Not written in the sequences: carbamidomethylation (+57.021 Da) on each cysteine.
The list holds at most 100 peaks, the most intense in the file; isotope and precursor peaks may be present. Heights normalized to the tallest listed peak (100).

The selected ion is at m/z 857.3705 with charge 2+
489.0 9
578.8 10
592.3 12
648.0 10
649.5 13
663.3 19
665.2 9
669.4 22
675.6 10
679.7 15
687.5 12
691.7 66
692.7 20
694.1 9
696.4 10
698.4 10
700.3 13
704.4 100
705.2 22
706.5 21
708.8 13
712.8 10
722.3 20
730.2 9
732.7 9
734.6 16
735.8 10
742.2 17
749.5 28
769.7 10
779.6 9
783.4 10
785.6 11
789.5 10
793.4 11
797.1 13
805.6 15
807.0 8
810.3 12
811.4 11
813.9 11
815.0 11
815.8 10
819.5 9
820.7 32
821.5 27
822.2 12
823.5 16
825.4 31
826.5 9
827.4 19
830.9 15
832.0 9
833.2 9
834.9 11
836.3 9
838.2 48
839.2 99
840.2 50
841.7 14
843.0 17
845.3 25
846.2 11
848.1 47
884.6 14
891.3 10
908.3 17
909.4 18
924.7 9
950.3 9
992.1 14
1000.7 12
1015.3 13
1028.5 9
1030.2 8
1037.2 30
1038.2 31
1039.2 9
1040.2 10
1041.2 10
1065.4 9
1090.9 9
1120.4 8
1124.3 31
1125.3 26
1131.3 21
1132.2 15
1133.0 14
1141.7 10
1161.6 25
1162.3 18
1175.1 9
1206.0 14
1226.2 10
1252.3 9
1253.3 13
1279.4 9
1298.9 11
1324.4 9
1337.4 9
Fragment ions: parent-H2O++ 848.1, y10 1124.3, y9 1037.2, y10 isotope 1125.3, y6 722.3, y8 908.3, b10 992.1, b12 1226.2, y11 1252.3
Likeliest peptide: DGMSAQSEGEYAEALR
P(correct): 0.90
Molecular formula: C69H108N20O29S | Monoisotopic mass: 1712.7312 Da | Share of listed intensity explained: 12% | Bond coverage: 6 of 15 | Protein match: Photosystem I assembly protein Ycf3 (ycf3, A0A097A051) | Position in protein: 41-56 | Protein's organism: Ceratopteris richardii | Order taken from the database: D1-A5, G9-E10, Y11-A12, E13-R16

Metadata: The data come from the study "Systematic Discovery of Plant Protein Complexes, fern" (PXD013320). The sample originates from Ceratopteris richardii. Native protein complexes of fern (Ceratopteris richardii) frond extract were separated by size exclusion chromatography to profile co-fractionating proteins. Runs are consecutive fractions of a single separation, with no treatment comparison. Recorded for this sample: run type: fraction series; material: frond extract; extract: native extract, size exclusion chromatography. For digestion, trypsin was used. The spectra were recorded on Orbitrap Fusion. Fragment m/z values are accurate only to about 0.5.